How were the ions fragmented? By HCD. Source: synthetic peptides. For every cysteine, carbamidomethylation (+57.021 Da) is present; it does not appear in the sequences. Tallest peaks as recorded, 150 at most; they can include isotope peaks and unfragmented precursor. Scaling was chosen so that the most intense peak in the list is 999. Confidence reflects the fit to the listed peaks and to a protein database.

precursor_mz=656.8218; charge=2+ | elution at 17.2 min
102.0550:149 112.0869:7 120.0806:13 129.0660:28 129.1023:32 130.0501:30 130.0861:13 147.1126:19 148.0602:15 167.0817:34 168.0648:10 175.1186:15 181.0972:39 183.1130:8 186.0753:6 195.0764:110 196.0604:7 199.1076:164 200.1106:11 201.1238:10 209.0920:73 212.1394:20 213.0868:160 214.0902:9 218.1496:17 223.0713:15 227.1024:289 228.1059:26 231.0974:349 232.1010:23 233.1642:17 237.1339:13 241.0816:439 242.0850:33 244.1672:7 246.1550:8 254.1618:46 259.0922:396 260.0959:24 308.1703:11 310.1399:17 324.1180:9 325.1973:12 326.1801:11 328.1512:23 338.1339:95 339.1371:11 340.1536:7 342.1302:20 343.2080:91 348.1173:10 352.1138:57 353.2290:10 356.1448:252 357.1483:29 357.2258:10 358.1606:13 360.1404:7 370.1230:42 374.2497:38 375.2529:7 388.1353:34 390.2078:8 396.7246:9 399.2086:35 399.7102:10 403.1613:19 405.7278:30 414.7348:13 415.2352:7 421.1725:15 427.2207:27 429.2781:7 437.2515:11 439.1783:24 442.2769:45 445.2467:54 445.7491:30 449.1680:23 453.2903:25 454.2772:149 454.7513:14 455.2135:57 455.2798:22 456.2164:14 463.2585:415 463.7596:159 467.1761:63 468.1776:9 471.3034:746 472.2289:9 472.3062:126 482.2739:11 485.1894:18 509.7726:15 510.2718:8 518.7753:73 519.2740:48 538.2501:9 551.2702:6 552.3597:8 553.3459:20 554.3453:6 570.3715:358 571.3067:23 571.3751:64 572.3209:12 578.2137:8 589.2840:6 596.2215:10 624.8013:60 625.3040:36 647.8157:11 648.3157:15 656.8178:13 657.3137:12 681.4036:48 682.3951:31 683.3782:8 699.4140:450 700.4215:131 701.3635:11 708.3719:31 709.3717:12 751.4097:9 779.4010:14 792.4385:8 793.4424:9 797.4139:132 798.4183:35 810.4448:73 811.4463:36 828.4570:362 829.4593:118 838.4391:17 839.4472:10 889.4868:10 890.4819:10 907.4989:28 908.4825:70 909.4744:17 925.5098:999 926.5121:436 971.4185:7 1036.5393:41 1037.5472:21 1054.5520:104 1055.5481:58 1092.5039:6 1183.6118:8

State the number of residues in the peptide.
11 amino acid residues.

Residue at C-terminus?
That is lysine (K).

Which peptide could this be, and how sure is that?
#1 EEEPEEVPRAK, 0.99

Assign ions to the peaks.
102.0550 (a1), 112.0869 (imm R-NH3), 129.1023 (y1-H2O), 130.0861 (y1-NH3), 147.1126 (y1), 199.1076 (int. EP-CO), 200.1106 (int. EP-CO iso1), 201.1238 (y2-NH3), 209.0920 (int. EP-H2O), 218.1496 (y2), 227.1024 (int. EP), 228.1059 (int. EP iso1), 231.0974 (a2), 232.1010 (a2 iso1), 241.0816 (b2-H2O), 242.0850 (b2-H2O iso1), 254.1618 (int. PR), 259.0922 (b2), 260.0959 (b2 iso1), 325.1973 (int. PRA), 338.1339 (int. EEP-H2O), 339.1371 (int. EEP-H2O iso1), 353.2290 (int. VPR), 356.1448 (int. EEP), 357.1483 (int. EEP iso1), 357.2258 (y3-NH3), 358.1606 (int. EEV), 360.1404 (a3), 370.1230 (b3-H2O), 374.2497 (y3), 375.2529 (y3 iso1), 388.1353 (b3), 405.7278 (y7-H2O(2+)), 414.7348 (y7(2+)), 415.2352 (y7(2+) iso1), 453.2903 (y4-H2O), 454.2772 (y4-NH3), 455.2135 (int. PEEV), 455.2798 (y4-NH3 iso1), 456.2164 (int. PEEV iso1), 463.2585 (y8(2+)), 463.7596 (y8(2+) iso1), 467.1761 (b4-H2O), 468.1776 (b4-H2O iso1), 471.3034 (y4), 472.3062 (y4 iso1), 482.2739 (int. EVPR), 485.1894 (b4), 518.7753 (y9-H2O(2+)), 519.2740 (y9-H2O(2+) iso1), 553.3459 (y5-NH3), 554.3453 (y5-NH3 iso1), 570.3715 (y5), 571.3751 (y5 iso1), 596.2215 (b5-H2O), 647.8157 (precursor-H2O(2+)), 648.3157 (precursor-H2O(2+) iso1), 656.8178 (precursor(2+)), 657.3137 (precursor(2+) iso1), 681.4036 (y6-H2O), 699.4140 (y6), 700.4215 (y6 iso1), 708.3719 (int. PEEVPR), 709.3717 (int. PEEVPR iso1), 810.4448 (y7-H2O), 811.4463 (y7-H2O iso1), 828.4570 (y7), 829.4593 (y7 iso1), 907.4989 (y8-H2O), 908.4825 (y8-NH3), 925.5098 (y8), 926.5121 (y8 iso1), 1036.5393 (y9-H2O), 1037.5472 (y9-H2O iso1), 1054.5520 (y9), 1055.5481 (y9 iso1)

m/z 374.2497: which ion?
m/z 374.2497 is identified as y3, representing the last 3 residues (RAK), charge 1+.

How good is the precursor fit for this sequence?
With a calculated m/z of 656.8226, the error comes to -1.2 ppm.

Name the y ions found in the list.
y1, y2, y3, y4, y5, y6, y7, y8 and y9.